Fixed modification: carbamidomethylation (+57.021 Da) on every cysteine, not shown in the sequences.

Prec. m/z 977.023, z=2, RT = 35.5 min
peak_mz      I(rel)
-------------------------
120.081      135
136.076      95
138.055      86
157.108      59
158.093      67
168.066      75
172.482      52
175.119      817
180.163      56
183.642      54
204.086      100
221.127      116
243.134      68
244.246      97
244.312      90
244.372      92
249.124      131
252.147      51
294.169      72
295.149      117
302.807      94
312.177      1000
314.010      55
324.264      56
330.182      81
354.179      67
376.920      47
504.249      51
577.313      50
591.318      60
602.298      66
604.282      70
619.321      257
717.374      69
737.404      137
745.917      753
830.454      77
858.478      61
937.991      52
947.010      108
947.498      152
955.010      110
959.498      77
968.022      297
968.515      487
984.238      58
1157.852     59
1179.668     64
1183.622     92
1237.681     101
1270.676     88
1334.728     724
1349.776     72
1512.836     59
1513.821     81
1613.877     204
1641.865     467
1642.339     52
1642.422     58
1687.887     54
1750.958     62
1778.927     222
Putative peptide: FTVDRPFLFLIYEHR 99%
Mods: none
Chemical formula: C95H137N23O22
Calculated mass: 1952.0309 Da
Bond coverage: 10 of 14
Source protein: Heparin cofactor 2 (SERPIND1, P05546)
Species: Homo sapiens
Order taken from the database: F1-T2, V3-D4, F7-F9
Peak identities: F immonium = 120.081, Y immonium = 136.076, y1-H2O = 157.108, y1-NH3 = 158.093, y1 = 175.119, a2 = 221.127, b2 = 249.124, y2-H2O = 294.169, y2-NH3 = 295.149, y2 = 312.177, b3-H2O = 330.182, b5-NH3 = 602.298, y4 = 604.282, b5 = 619.321, y5 = 717.374, y11-NH3 2+ = 737.404, y11 2+ = 745.917, y6 = 830.454, b8-NH3 = 959.498, parent-H2O 2+ = 968.022, parent-NH3 2+ = 968.515, y9 = 1237.681, y10 = 1334.728, b11 = 1349.776, b12 = 1512.836, a13 = 1613.877, b13 = 1641.865, y13-NH3 = 1687.887, b14 = 1778.927

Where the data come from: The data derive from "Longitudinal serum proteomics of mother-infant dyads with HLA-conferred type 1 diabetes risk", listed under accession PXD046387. The sample was prepared from Homo sapiens. Recorded for this sample: material: serum; clinical group: HLA-conferred type 1 diabetes risk; time: time of delivery. The enzyme used for digestion was trypsin. The mass spectrometer used was Q Exactive HF, with HCD as the fragmentation method.